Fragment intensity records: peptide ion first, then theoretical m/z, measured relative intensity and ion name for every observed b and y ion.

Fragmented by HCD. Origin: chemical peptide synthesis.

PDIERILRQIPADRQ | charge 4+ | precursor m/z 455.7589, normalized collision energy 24
574.992 | 100 <y14+++>
536.650 | 33 <y13+++>
586.294 | 10 <y5>
412.247 | 9 <b10+++>
293.651 | 7 <y5++>
617.867 | 6 <b10++>
213.087 | 5 <b2>
489.242 | 4 <y4>
498.955 | 4 <y12+++>
506.619 | 3 <b13+++>
418.204 | 3 <y3>
303.178 | 3 <y2>
374.552 | 2 <b9+++>
468.277 | 2 <b12+++>
419.245 | 2 <b7++>
444.598 | 2 <b11+++>
306.161 | 2 <b5++>
605.357 | 1 <y10++>
497.296 | 1 <b8++>
561.325 | 1 <b9++>
331.866 | 1 <b8+++>
558.653 | 1 <b14+++>
326.171 | 1 <b3>
147.076 | 1 <y1>
827.437 | 1 <y7>
548.815 | 1 <y9++>
362.703 | 1 <b6++>

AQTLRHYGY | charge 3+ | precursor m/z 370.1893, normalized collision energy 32
182.081 | 100 <y1>
239.103 | 75 <y2>
695.326 | 48 <y5>
808.410 | 38 <y6>
455.233 | 33 <y7++>
200.103 | 25 <b2>
909.458 | 22 <y7>
570.336 | 16 <b5>
539.225 | 15 <y4>
404.709 | 15 <y6++>
402.166 | 12 <y3>
707.395 | 11 <b6>
519.262 | 5 <y8++>
354.201 | 5 <b6++>

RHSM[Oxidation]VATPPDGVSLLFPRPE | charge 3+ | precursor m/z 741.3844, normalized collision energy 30
799.388 | 100 <b7>
645.336 | 91 <y5>
498.267 | 74 <y4>
758.420 | 71 <y6>
958.536 | 52 <y8>
712.383 | 40 <y13++>
698.340 | 26 <b6>
871.504 | 21 <y7>
245.113 | 17 <y2>
1326.705 | 14 <y12>
583.275 | 12 <b11++>
676.325 | 12 <b13++>
1114.625 | 12 <y10>
627.303 | 11 <b5>
632.809 | 10 <b12++>
314.155 | 9 <b5++>
1229.652 | 9 <y11>
1165.542 | 9 <b11>
989.520 | 8 <b18++>
349.674 | 6 <b6++>
264.621 | 5 <b4++>
148.060 | 3 <y1>

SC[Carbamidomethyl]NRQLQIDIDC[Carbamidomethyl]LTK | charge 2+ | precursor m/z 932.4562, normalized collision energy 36
1115.526 | 100 <b9>
1343.637 | 74 <b11>
248.160 | 65 <y2>
887.415 | 48 <b7>
147.113 | 47 <y1>
759.357 | 36 <b6>
444.211 | 23 <b7++>
558.267 | 22 <b9++>
1000.499 | 21 <b8>
521.275 | 20 <y4>
361.245 | 17 <y3>
636.302 | 17 <y5>
1503.668 | 14 <b12>
646.273 | 12 <b5>

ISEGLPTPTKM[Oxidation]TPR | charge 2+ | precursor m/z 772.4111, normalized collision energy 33
1044.551 | 100 <y9>
387.187 | 50 <b4>
522.779 | 35 <y9++>
846.450 | 32 <y7>
423.729 | 28 <y7++>
201.123 | 14 <b2>
715.869 | 12 <y13++>
500.271 | 9 <b5>
607.832 | 8 <y11++>
672.353 | 8 <y12++>
947.498 | 6 <y8>
579.321 | 6 <y10++>
272.172 | 5 <y2>
474.253 | 5 <y8++>
520.255 | 4 <y4>
175.119 | 3 <y1>
648.350 | 3 <y5>
1214.656 | 3 <y11>
373.219 | 3 <y3>
330.166 | 2 <b3>
749.397 | 2 <y6>
1157.635 | 2 <y10>
1343.699 | 1 <y12>
698.372 | 1 <b7>
597.324 | 1 <b6>
1430.731 | 1 <y13>